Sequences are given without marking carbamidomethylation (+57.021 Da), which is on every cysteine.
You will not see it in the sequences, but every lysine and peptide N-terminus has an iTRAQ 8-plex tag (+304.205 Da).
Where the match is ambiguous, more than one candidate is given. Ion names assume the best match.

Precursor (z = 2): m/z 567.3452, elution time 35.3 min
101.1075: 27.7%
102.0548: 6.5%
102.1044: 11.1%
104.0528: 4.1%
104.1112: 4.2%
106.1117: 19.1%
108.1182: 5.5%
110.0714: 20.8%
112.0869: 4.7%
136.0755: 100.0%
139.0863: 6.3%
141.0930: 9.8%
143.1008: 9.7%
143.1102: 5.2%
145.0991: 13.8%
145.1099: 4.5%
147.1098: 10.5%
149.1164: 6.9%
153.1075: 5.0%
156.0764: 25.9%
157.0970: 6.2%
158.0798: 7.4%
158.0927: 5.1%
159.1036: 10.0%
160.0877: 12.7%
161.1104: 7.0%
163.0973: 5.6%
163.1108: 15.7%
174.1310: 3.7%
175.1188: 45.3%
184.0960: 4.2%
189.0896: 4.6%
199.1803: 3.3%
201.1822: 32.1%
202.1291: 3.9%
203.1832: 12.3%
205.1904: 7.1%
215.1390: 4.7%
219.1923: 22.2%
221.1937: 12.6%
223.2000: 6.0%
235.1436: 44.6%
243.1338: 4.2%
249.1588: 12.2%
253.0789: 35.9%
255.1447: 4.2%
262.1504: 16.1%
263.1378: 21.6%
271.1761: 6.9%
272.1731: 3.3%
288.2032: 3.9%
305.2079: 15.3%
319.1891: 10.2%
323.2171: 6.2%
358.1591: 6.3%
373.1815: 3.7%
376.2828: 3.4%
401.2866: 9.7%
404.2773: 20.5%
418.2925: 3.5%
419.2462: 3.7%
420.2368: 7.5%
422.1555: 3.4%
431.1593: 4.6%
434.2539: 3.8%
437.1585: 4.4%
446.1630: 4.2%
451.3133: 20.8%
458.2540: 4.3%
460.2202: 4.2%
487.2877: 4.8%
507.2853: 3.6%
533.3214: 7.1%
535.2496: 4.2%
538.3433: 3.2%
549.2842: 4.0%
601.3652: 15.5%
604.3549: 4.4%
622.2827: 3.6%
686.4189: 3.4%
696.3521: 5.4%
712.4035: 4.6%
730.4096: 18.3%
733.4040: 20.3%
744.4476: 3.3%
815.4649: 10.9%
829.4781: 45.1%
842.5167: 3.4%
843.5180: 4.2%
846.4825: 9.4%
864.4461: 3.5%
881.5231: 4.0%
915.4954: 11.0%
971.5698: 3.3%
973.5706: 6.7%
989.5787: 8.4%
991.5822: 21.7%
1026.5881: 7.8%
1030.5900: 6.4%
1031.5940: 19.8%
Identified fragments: y1 +R 175.1188, y2 +I 288.2032, y3 +I 401.2866, y5 +AE 601.3652, y6 +E 730.4096, b1 +V 404.2773, b2 +E 533.3214, b3 +A 604.3549, b4 +E 733.4040, b5 +I 846.4825, y1-NH3 158.0927, y2-NH3 271.1761, y6-H2O 712.4035, a1 376.2828, E immonium 102.0548, R-NH3 immonium 112.0869
Candidate: VEAEIIR
Confidence: strong, 95%
Modified residues: only the fixed ones
Chemical formula: C43[13C]7H88N13[15N]O15
Intensity explained: 17%
Bonds covered: 6 of 6
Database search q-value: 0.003
Residues the ladder does not order: none

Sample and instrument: Derived from Penaeus vannamei. Sample conditions: material: hepatopancreas; treatment: white spot syndrome virus infection; time: 12 h post infection. Digestion enzyme: trypsin. The mass spectrometer was Q Exactive HF.